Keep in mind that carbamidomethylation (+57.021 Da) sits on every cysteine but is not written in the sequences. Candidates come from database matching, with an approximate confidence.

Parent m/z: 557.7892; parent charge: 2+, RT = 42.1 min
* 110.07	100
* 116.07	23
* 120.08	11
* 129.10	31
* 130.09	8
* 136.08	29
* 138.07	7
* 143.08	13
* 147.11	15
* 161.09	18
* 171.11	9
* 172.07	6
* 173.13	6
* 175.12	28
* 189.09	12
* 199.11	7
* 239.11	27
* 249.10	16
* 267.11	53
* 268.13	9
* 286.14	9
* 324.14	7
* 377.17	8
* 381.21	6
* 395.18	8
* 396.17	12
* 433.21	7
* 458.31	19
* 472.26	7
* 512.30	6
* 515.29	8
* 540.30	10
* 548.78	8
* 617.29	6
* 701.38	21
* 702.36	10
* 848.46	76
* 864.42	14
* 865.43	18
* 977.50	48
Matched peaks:
  110.07 immonium H
  120.08 immonium F
  171.11 internal AV
  175.12 y1+
  239.11 a2+
  249.10 b2-H2O+
  267.11 b2+
  286.14 internal DAV
  396.17 b3-H2O+
  458.31 y4+
  548.78 parent-H2O++
  848.46 y7+
  977.50 y8+
Candidates, best first:
1. HEFQDAVLR [90%]
Modifications: none | Formula: C49H75N15O15 | Protein: HECT-type E3 ubiquitin transferase (AXG93_4022s1170, A0A176W0W9) | Organism: Marchantia polymorpha | Measured neutral mass: 1113.564 Da

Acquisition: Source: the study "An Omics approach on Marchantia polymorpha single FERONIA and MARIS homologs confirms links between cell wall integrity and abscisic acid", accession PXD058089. Taxon: Marchantia polymorpha. Proteins were cut into peptides with trypsin. Fragment spectra were generated by HCD and measured on Q Exactive Plus.